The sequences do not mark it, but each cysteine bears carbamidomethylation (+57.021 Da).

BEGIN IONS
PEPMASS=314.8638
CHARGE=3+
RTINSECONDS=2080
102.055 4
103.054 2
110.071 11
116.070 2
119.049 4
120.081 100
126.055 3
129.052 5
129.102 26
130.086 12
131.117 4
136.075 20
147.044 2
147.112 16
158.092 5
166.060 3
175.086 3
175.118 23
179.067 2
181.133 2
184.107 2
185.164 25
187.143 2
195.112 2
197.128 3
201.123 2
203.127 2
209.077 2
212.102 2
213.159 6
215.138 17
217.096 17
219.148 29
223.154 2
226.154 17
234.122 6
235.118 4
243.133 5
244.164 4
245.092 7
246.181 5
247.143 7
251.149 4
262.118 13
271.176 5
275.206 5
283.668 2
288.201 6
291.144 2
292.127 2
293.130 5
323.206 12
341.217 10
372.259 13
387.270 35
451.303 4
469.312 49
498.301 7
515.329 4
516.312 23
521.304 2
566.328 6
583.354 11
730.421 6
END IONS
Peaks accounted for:
mz,ion
120.081,immonium F
129.102,y1-H2O
130.086,y1-NH3
147.112,y1
185.164,a2
213.159,b2
275.206,y2
283.668,y5-NH3^2
323.206,internal-PPK
372.259,y3
451.303,y4-H2O
469.312,y4
566.328,y5-NH3
583.354,y5
730.421,y6
Top candidate: IVFNPPKK (prob. 99%)
Calculated mass: 941.5698 Da | Precursor mass error: -0.3 ppm | Matched intensity: 45% | Backbone bonds with an ion: 6 of 7 | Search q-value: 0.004 | From protein: quinol--cytochrome-c reductase (DASC09_011770, A0AAV5QGE0) | Stretches of unproven order: I1-V2

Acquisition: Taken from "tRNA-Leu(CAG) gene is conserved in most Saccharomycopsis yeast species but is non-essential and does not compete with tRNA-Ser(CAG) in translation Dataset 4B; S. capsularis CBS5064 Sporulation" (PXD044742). Species sampled: Saccharomycopsis capsularis. Conditions of this sample: strain: CBS 5064; material: cells; treatment: sporulation conditions; medium: YM agar; time: 24 days at 25 °C. Digestion: trypsin. The instrument was Q Exactive, and the fragmentation method was HCD.